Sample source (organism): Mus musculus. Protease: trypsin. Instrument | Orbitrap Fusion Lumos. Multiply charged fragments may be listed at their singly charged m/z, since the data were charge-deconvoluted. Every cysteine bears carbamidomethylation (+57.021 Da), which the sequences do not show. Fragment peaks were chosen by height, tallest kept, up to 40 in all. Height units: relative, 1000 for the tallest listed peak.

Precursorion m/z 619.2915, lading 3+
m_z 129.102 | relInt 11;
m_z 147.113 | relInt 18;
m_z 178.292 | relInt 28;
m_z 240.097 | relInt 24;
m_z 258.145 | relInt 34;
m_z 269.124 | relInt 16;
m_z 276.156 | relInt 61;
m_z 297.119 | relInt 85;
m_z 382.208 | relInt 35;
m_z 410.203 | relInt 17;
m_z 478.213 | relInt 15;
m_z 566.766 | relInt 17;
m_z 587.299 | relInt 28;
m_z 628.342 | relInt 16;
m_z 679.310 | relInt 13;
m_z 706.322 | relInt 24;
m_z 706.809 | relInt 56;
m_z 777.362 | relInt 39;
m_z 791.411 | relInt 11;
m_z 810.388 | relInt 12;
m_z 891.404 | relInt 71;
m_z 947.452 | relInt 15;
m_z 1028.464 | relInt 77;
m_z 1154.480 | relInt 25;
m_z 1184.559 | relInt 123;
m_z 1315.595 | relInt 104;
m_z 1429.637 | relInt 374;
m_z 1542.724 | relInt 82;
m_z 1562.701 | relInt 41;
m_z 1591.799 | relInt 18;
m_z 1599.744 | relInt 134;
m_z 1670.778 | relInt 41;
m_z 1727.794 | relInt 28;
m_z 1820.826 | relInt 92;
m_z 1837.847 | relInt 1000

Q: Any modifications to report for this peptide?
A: No modifications to list.

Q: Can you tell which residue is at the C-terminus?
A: K, lysine.

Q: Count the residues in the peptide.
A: The peptide has 18 residues.

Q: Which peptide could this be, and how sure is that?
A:
1. QGAGLNMGVHNALDSDEK 0.99

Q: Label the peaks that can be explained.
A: 129.102 = y1-18, 147.113 = y1, 240.097 = b3-17, 258.145 = y2-18, 276.156 = y2, 410.203 = b5-17, 478.213 = y4, 566.766 = b12-18(2+), 706.322 = y6, 706.809 = y13-17(2+), 777.362 = y7, 810.388 = b9-18, 891.404 = y8, 947.452 = b10-18, 1028.464 = y9, 1184.559 = y11, 1315.595 = y12, 1429.637 = y13, 1542.724 = y14, 1562.701 = b16-18, 1599.744 = y15, 1670.778 = y16, 1727.794 = y17

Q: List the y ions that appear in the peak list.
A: y1, y2, y4, y6, y7, y8, y9, y11, y12, y13, y14, y15, y16 and y17.

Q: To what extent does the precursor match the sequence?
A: The calculated m/z is 619.2916, so the error is -0.2 ppm.

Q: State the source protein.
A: Unconventional myosin-Ig (Myo1g, Q5SUA5), residues 239 to 256.